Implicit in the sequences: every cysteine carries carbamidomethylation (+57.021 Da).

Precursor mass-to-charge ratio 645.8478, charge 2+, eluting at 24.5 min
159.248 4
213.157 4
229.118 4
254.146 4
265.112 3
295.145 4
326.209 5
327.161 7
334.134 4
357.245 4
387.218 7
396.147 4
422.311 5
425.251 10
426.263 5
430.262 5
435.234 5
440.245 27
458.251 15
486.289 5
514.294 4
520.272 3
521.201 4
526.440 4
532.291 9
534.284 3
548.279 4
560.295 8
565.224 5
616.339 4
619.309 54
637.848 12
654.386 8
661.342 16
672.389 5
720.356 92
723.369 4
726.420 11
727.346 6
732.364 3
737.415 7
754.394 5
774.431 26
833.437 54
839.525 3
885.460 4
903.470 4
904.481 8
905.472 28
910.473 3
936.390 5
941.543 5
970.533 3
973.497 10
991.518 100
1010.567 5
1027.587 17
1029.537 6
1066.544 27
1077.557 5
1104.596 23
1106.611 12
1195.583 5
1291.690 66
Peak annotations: 213.16 -> internal VL, 387.22 -> b_4, 430.26 -> a_5, 440.25 -> b_5-H2O, 458.25 -> b_5, 532.29 -> y_4, 619.31 -> y_5, 654.39 -> b_7-H2O, 672.39 -> b_7, 720.36 -> y_6, 833.44 -> y_7, 904.48 -> y_8, 970.53 -> b_10-H2O, 973.50 -> y_9-H2O, 991.52 -> y_9, 1104.60 -> y_10
First choice: SVLSAITSTQQR - firm
Chemical formula: C53H95N17O20; Backbone bonds with an ion: 7 of 11; Protein match: eRF1/Pelota-like N-terminal domain-containing protein (PDIGIT_LOCUS6373, A0A9W4XLW6); Peptide ends: one end was not made by the enzyme

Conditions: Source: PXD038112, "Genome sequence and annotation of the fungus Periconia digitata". The sample material stems from Periconia digitata. Sample conditions: strain: Y3 (CNCM I-4278); material: mycelium. The protease here was trypsin. Measured on timsTOF Pro.